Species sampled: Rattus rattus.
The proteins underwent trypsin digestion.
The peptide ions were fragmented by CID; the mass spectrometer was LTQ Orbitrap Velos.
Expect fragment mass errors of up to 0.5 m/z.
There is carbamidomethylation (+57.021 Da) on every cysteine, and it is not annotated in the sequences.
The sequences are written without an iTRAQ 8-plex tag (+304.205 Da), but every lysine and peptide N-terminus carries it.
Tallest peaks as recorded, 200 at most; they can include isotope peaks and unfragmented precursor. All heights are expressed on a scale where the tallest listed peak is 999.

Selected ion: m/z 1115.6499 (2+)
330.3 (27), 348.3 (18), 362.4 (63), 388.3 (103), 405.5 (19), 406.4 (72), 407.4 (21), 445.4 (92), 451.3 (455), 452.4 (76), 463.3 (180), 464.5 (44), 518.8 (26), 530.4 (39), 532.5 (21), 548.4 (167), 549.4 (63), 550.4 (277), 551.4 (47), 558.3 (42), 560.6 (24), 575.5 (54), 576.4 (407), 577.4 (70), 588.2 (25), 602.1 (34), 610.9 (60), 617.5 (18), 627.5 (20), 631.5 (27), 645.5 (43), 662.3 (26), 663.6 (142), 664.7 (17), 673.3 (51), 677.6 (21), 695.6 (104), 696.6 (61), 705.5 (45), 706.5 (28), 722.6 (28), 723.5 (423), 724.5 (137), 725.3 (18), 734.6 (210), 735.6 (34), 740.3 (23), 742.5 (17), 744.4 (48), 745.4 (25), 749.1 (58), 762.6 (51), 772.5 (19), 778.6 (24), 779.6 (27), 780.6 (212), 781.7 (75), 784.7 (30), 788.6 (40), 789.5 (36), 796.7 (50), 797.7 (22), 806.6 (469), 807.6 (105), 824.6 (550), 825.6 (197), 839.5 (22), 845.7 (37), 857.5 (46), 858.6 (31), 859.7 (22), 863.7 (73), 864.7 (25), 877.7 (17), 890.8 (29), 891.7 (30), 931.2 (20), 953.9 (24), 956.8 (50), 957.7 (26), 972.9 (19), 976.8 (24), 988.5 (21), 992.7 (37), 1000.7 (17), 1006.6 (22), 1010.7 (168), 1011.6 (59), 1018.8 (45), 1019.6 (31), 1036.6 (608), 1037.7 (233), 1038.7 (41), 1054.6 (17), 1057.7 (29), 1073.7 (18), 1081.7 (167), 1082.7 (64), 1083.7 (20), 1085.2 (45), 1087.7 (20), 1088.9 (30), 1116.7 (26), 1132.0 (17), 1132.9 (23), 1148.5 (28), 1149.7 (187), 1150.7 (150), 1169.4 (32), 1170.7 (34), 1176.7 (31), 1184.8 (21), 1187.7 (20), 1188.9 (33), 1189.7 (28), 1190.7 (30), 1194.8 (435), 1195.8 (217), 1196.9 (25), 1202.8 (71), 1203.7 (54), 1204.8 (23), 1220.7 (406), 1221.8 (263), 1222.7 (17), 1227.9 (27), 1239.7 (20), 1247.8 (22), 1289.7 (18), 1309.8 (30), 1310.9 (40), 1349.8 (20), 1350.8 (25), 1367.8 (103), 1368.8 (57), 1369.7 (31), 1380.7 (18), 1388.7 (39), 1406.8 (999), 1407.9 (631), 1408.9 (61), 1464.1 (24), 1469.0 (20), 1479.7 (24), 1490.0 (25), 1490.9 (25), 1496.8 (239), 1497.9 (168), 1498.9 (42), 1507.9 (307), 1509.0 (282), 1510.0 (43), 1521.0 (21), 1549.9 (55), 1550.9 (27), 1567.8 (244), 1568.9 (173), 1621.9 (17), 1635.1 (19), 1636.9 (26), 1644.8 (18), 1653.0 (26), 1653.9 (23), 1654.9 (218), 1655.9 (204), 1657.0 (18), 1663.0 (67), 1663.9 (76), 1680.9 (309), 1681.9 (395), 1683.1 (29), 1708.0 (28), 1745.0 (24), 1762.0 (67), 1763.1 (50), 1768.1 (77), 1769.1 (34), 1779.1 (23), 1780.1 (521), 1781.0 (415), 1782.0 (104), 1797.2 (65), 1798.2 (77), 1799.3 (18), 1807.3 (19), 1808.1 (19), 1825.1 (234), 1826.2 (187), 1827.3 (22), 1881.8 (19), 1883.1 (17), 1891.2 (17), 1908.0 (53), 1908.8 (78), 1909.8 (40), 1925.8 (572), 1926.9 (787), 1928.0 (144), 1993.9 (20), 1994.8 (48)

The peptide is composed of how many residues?
Residue count: 15.

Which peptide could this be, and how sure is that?
TGLFTPDLAFEAIVK, almost certain

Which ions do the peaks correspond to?
y(1) = 451.3; y(2) = 550.4; y(3) = 663.6; y(4) = 734.6; y(5) = 863.7; y(6) = 1010.7; y(7) = 1081.7; y(8) = 1194.8; y(9) = 1309.8; y(10) = 1406.8; y(11) = 1507.9; y(12) = 1654.9; y(13) = 1768.1; y(14) = 1825.1; b(1) = 406.4; b(2) = 463.3; b(3) = 576.4; b(4) = 723.5; b(5) = 824.6; b(7) = 1036.6; b(8) = 1149.7; b(9) = 1220.7; b(10) = 1367.8; b(11) = 1496.8; b(12) = 1567.8; b(13) = 1680.9; b(14) = 1780.1; y(3)-H2O = 645.5; y(6)-H2O = 992.7; y(8)-H2O = 1176.7; y(12)-H2O = 1636.9; b(2)-H2O = 445.4; b(3)-H2O = 558.3; b(4)-H2O = 705.5; b(5)-H2O = 806.6; b(9)-H2O = 1202.8; b(10)-H2O = 1349.8; b(12)-H2O = 1549.9; b(13)-H2O = 1663.0; b(14)-H2O = 1762.0; a(3) = 548.4; b(1) 13C = 407.4; y(1) 13C = 452.4; y(2) 13C = 551.4; b(3) 13C = 577.4; y(3) 13C = 664.7; b(4) 13C = 724.5; y(4) 13C = 735.6; b(5)-H2O 13C = 807.6; b(5) 13C = 825.6; y(5) 13C = 864.7; y(6) 13C = 1011.6; b(7) 13C = 1037.7; y(7) 13C = 1082.7; b(8) 13C = 1150.7; y(8) 13C = 1195.8; b(9)-H2O 13C = 1203.7; b(9) 13C = 1221.8; b(10) 13C = 1368.8; y(10) 13C = 1407.9; b(11) 13C = 1497.9; y(11) 13C = 1509.0; b(12)-H2O 13C = 1550.9; b(12) 13C = 1568.9; y(12) 13C = 1655.9; b(13) 13C = 1681.9; b(14)-H2O 13C = 1763.1; y(13) 13C = 1769.1; b(14) 13C = 1781.0; y(14) 13C = 1826.2